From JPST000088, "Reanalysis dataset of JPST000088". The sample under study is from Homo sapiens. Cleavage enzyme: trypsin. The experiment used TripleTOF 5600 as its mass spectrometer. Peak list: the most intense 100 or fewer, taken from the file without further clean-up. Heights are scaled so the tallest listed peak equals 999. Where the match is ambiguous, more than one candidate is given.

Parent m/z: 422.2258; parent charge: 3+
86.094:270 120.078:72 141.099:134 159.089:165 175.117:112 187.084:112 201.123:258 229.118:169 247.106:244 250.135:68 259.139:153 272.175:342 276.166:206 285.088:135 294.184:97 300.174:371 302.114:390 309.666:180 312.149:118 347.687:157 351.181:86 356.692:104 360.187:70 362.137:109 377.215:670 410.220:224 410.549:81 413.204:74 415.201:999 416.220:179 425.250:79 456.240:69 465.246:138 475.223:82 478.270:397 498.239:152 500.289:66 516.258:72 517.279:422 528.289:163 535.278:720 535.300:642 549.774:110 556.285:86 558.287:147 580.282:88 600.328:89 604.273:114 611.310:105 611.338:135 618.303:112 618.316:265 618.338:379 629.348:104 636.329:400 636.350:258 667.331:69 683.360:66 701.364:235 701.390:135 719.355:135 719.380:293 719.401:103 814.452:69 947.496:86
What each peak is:
415.201	b3+
535.278	y5+
377.215	y3+
517.279	y5-H2O+
636.329	y6+
478.270	y4+
302.114	WD internal
300.174	b2+
272.175	a2+
719.380	y7-H2O+
86.094	imm. L/I
618.316	y6-H2O+
201.123	DL-CO internal
276.166	y2+
309.666	y6-H2O++
416.220	p-H2O+++
229.118	DL internal
528.289	b4+
259.139	y2-NH3+
175.117	y1+
611.310	b5-H2O+
947.496	y9-H2O+
360.187	y3-NH3+
500.289	a4+
Proposed peptide: LWDLTTGTTTR
Conf.: high, 99%
Modifications: none; Elemental formula: C55H89N15O19; Share of listed intensity explained: 56%; Bond coverage: 9 of 10; Source protein: Small ribosomal subunit protein RACK1 (RACK1, P63244); Taxon: Homo sapiens; Residues whose order the peaks leave open: L1-W2